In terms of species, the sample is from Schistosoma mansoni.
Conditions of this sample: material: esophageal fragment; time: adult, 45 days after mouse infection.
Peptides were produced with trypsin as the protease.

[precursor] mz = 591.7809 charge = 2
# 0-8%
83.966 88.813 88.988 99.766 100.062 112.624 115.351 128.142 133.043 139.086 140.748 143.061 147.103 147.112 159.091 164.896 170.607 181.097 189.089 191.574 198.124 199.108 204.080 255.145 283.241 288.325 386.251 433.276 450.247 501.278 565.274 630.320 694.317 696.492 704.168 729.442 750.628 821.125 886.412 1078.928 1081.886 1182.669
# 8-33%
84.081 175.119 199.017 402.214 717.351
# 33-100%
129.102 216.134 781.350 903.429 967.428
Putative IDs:
1. SKWSEDM(ox)KR (0.99)
PTMs: oxidation on M7; Molecular formula: C49H79N15O17S; Error: -2.2 ppm; Explained intensity: 58%; Protein match: Putative heat shock protein (G4V8X9); Position in protein: 82-90; Precursor neutral mass: 1181.547 Da; Order not shown by the fragments: S1-K2, M7-K8
Fragment annotation: 84.081 -> Imm-K-NH3, 159.091 -> Imm-W, 175.119 -> y1, 198.124 -> b2-H2O, 199.108 -> b2-NH3, 216.134 -> b2, 386.251 -> y3-CH4SO, 402.214 -> b3, 450.247 -> y3, 501.278 -> y4-CH4SO, 565.274 -> y4, 630.320 -> y5-CH4SO, 694.317 -> y5, 717.351 -> y6-CH4SO, 781.350 -> y6, 903.429 -> y7-CH4SO, 967.428 -> y7